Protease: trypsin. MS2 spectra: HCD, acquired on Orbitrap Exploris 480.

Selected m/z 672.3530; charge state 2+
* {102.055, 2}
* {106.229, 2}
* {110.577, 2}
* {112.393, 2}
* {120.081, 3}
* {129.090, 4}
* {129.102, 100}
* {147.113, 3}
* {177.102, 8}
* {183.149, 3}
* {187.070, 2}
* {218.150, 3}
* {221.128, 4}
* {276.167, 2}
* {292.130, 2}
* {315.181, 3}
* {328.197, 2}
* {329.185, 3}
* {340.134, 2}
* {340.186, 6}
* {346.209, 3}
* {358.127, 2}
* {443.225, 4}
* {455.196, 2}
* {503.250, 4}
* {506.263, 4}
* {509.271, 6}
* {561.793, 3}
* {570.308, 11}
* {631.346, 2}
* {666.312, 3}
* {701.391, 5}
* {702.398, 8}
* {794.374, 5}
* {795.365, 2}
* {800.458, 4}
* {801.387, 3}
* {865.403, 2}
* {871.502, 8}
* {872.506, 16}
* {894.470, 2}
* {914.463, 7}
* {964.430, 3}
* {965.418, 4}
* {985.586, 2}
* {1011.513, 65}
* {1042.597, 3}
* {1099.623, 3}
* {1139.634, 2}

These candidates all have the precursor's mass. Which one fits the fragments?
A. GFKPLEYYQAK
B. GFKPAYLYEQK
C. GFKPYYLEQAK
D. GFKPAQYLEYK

Selected: A, GFKPLEYYQAK.

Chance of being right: 0.99
Explained peaks: 129.102 [y1-H2O], 1011.513 [y8], 570.308 [y9++], 177.102 [a2], 914.463 [y7], 509.271 [y4], 340.186 [PLE internal], 794.374 [PLEYYQ internal], 503.250 [PLEY internal], 506.263 [y8++], 801.387 [y6], 218.150 [y2], 147.113 [y1], 666.312 [PLEYY internal], 329.185 [y3-NH3], 120.081 [F immonium], 315.181 [b3-H2O], 561.793 [y9-NH3++], 346.209 [y3], 328.197 [y3-H2O], 455.196 [YYQ internal], 102.055 [E immonium]